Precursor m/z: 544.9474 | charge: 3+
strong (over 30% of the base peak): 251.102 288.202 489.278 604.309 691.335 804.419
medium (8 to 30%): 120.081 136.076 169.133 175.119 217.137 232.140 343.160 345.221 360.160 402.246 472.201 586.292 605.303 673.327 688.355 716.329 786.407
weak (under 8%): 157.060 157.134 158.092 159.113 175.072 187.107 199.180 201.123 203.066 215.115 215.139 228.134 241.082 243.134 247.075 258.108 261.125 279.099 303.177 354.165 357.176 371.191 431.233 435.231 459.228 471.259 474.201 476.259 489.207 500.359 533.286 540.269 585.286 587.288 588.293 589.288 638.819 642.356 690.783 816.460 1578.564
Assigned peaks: y1-NH3 (158.092), internal SD-CO (175.072), y1 (175.119), internal LS (201.123), internal SD (203.066), y2-NH3 (215.115), internal EL-CO (215.139), a2 (217.137), internal VQ (228.134), y2 (232.140), internal EL (243.134), internal MD (247.075), internal QE (258.108), internal DVQ (343.160), y3 (345.221), internal VQE (357.176), b3 (360.160), internal QEL (371.191), y4 (402.246), a4 (431.233), b4 (459.228), y5-H2O (471.259), internal DVQE (472.201), internal MDVQ (474.201), y5 (489.278), y6-H2O (586.292), b5 (587.288), y6 (604.309), y6 iso1 (605.303), y7-H2O (673.327), y7 (691.335), b6 (716.329), y8-H2O (786.407), y8 (804.419)
Candidate sequences:
* LMDVQELLSDSGIGR - 99%
Formula: C68H117N19O25S
Calculated monoisotopic mass: 1631.8189 Da
Mass error: +0.9 ppm
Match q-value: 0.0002
Source protein: Chromosome partition protein Smc (smc, P9WGF3)
Residues: 121-135
Taxon: Mycobacterium tuberculosis
Neutral mass: 1631.820 Da
Residues whose order the peaks leave open: L1-D3

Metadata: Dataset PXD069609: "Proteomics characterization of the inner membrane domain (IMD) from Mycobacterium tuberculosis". The sample material stems from Mycobacterium tuberculosis TBR27. Experimental condition: material: inner membrane domain fraction; medium: Middlebrook 7H9 with OADC. The peptides come from proteins digested with trypsin. The instrument in this experiment was Q Exactive.